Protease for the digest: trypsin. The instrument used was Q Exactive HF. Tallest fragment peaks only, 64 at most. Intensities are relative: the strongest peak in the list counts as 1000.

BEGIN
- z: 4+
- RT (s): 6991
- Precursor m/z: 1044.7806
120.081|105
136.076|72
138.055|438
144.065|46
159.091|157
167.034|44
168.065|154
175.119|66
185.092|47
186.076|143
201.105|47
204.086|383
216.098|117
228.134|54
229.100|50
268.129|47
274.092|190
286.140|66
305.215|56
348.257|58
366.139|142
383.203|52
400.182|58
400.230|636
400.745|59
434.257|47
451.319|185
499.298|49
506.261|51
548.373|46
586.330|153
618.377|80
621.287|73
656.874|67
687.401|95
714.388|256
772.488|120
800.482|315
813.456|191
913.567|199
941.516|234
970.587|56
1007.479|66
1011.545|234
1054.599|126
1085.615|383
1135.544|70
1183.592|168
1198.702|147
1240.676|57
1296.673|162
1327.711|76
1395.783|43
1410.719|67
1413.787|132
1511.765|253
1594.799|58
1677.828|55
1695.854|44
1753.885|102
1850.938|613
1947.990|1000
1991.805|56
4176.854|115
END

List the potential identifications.
[TMTpro]-EALS[Phospho]IIGDINTTTVSTPMPPPVDDSWLQVQSVPAGR, secure

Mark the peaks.
y1 +R at 175.12, y4 +PAG at 400.23, y5 +V at 499.30, y6 +S at 586.33, y7 +Q at 714.39, y8 +V at 813.46, y9 +Q at 941.52, y10 +L at 1054.60, y11 +W at 1240.68, y12 +S at 1327.71, y16 at 1753.89, y17 +P at 1850.94, y18 +P at 1947.99, b1 +[TMTpro]-E at 434.26, b3 +AL at 618.38, b6 +S[Phospho]II at 1011.55, b8 +GD at 1183.59, b9 +I at 1296.67, b10 +N at 1410.72, b11 +T at 1511.77, y4-NH3 at 383.20, b4-H3PO4 at 687.40, b5-H3PO4 at 800.48, b6-H3PO4 at 913.57, b7-H3PO4 at 970.59, b8-H3PO4 at 1085.62, b9-H3PO4 at 1198.70, b11-H3PO4 at 1413.79, b12-H2O at 1594.80, b13-H2O at 1695.85, internal PM-CO at 201.11, internal NT at 216.10, internal IN at 228.13, internal PM at 229.10, internal IGD at 286.14, internal GDIN at 400.18, internal PPPVD at 506.26, internal PPPVDD at 621.29, W immonium at 159.09, cleaved tag at 305.22

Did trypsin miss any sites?
None present.

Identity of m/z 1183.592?
m/z 1183.592 represents b8, namely the first 8 residues (EALSIIGD), charge 1+.

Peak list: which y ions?
y1, y4, y5, y6, y7, y8, y9, y10, y11, y12, y16, y17 and y18.

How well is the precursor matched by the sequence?
Since the calculated m/z is 1044.7778, the error works out to +2.6 ppm.